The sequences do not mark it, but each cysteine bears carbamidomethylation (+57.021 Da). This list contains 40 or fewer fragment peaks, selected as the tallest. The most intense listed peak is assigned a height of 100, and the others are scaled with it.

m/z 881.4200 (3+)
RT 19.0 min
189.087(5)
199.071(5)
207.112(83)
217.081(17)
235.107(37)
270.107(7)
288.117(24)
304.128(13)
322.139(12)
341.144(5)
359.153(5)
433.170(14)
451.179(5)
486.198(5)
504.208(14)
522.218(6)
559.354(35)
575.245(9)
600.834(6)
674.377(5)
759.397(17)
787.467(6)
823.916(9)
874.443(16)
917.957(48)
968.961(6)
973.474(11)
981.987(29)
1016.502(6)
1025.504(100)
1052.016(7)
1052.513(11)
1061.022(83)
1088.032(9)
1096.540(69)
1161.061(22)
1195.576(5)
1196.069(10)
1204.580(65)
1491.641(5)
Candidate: SFSEAASQSTESTERQELDSARLL
Conf.: 99%
Modified residues: none
Bonds covered: 14 of 23
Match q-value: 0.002
Source protein: ADAMTS-like protein 2 (Adamtsl2, Q7TSK7)
Residues whose order the peaks leave open: S1-F2, S12-E14, R15-E17, S20-L24
Annotation:
1025.504  y18(2+)
207.112  a2
1061.022  y19(2+)
1096.540  y20(2+)
1204.580  y22(2+)
917.957  y16(2+)
235.107  b2
559.354  y5
981.987  y17(2+)
288.117  int SEA
1161.061  y21(2+)
759.397  y13(2+)
217.081  int SE
874.443  y15(2+)
504.208  b5-H2O
433.170  b4-H2O
304.128  b3-H2O
322.139  b3
973.474  y17-NH3(2+)
1052.513  y19-NH3(2+)
1196.069  y22-NH3(2+)
1088.032  y20-NH3(2+)
575.245  b6-H2O
823.916  y14(2+)
270.107  int SEA-H2O
1052.016  y19-H2O(2+)
787.467  y7
1016.502  y18-H2O(2+)
522.218  b5
600.834  y10(2+)
674.377  y6
199.071  int SE-H2O
189.087  int ST
451.179  b4
359.153  int SEAA
1195.576  y22-H2O(2+)

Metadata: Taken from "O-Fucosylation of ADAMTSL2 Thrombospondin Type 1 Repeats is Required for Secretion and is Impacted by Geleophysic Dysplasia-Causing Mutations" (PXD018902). Derived from Mus musculus. Experimental condition: strain: HEK293T (expression host); material: purified recombinant ADAMTSL2-Myc-6xHis protein. Proteins were cut into peptides with chymotrypsin. The instrument in this experiment was Q Exactive; ions were fragmented by HCD.